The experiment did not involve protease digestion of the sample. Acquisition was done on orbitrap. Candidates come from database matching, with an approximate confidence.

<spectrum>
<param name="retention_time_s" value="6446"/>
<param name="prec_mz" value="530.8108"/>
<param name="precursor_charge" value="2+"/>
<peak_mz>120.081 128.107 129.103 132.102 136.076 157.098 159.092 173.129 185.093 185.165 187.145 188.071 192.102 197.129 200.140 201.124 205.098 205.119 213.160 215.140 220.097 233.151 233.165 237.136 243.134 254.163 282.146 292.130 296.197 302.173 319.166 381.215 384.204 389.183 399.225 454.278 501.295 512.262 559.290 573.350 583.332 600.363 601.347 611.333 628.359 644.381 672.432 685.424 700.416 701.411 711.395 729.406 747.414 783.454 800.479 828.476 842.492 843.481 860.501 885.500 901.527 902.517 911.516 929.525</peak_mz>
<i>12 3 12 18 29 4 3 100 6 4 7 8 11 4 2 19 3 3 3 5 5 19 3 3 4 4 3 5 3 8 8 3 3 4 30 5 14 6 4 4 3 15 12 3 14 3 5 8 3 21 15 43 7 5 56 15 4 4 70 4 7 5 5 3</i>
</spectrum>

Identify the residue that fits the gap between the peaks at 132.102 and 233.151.
The distance between the peaks is 101.049, which fits the residue mass of threonine (T), 101.048.

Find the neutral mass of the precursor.
1059.607 Da, from (m/z − 1.00728) × 2.

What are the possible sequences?
* SLPRFQVTL (confidence 99%)

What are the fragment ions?
120.081 immonium F, 132.102 y(1), 173.129 a(2), 201.124 b(2), 215.140 y(2)-H2O, 233.151 y(2), 254.163 PR internal, 454.278 b(4), 573.350 a(5), 583.332 b(5)-H2O, 601.347 b(5), 628.359 PRFQV internal, 701.411 a(6), 711.395 b(6)-H2O, 729.406 b(6), 800.479 a(7), 828.476 b(7), 842.492 y(7)-H2O, 843.481 y(7)-NH3, 860.501 y(7), 901.527 a(8), 911.516 b(8)-H2O, 929.525 b(8)

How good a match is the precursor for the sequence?
A theoretical m/z of 530.8111 puts the error at -0.6 ppm.

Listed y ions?
y1, y2 and y7.